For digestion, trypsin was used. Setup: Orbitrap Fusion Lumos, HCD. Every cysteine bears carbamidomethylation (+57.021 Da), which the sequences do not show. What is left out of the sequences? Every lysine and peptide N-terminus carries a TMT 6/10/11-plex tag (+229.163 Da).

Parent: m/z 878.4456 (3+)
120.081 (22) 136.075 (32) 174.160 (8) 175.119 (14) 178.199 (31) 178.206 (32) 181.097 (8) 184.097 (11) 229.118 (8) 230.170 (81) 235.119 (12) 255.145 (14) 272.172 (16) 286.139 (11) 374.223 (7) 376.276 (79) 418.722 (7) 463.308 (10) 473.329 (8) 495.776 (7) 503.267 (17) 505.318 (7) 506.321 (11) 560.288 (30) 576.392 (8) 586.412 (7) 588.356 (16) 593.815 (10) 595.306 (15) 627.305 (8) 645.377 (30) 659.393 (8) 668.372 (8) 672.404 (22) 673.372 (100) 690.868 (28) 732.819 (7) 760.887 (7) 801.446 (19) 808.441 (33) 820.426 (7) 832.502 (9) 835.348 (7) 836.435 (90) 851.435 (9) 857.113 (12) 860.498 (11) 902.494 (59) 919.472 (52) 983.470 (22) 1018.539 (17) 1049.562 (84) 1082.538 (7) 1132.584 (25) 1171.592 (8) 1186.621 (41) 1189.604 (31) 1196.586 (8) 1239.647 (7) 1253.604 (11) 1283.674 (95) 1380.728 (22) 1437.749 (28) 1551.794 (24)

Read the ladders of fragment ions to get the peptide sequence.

With a charge of 3+, the precursor at m/z 878.4456 amounts to 2632.315 Da as a neutral molecule.

For the y series, read from the C-terminus and start from water plus a proton (19.018):
y1 175.119: +156.101 = R
y2 272.172: +97.053 = P
y ion 672.404: +400.232 = an open gap
y ion 801.446: +129.042 = E
y ion 902.494: +101.048 = T
y ion 1049.562: +147.068 = F
y ion 1186.621: +137.059 = H
y ion 1283.674: +97.053 = P
y ion 1380.728: +97.054 = P
y ion 1437.749: +57.021 = G
y ion 1551.794: +114.045 = N
MH+ - last y ion: 1081.53 = an open gap

b ladder, read from the N-terminal end, beginning with a proton (1.007):
b2 374.223: +373.216 = a gap consistent with G + S, after taking off the terminal +229.16
b3 503.267: +129.044 = E
b4 560.288: +57.021 = G
b5 673.372: +113.084 = L/I
b6 836.435: +163.063 = Y
b7 983.470: +147.035 = M(+15.99)
b8 1082.538: +99.068 = V
b9 1196.586: +114.048 = N
b10 1253.604: +57.018 = G

Reading, N- to C-terminus: [373.216 Da]EGLYM(ox)VNGPPHFTE[400.232 Da]PR (unresolved stretches are given as masses). Leu and Ile weigh the same, so both are written L.

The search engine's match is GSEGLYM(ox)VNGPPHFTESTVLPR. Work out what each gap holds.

373.216: (tmt)-GS, 373.216 by calculation
400.232: STVL, 400.232 by calculation
Total: 2632.316 Da calculated, 2632.315 Da from the precursor.

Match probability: 99%
Peak identities:
mz,ion
120.08,imm F
136.08,imm Y
175.12,y1
230.17,intact tag
235.12,internal-PH
255.15,y2-NH3
272.17,y2
374.22,b2
503.27,b3
560.29,b4
593.82,y10^2
645.38,a5
672.40,y6
673.37,b5
690.87,y12^2
801.45,y7
808.44,a6
836.44,b6
857.11,prec-CH4SO^3
902.49,y8
919.47,b7-CH4SO
983.47,b7
1018.54,b8-CH4SO
1049.56,y9
1082.54,b8
1132.58,b9-CH4SO
1186.62,y10
1189.60,b10-CH4SO
1196.59,b9
1253.60,b10
1283.67,y11
1380.73,y12
1437.75,y13
1551.79,y14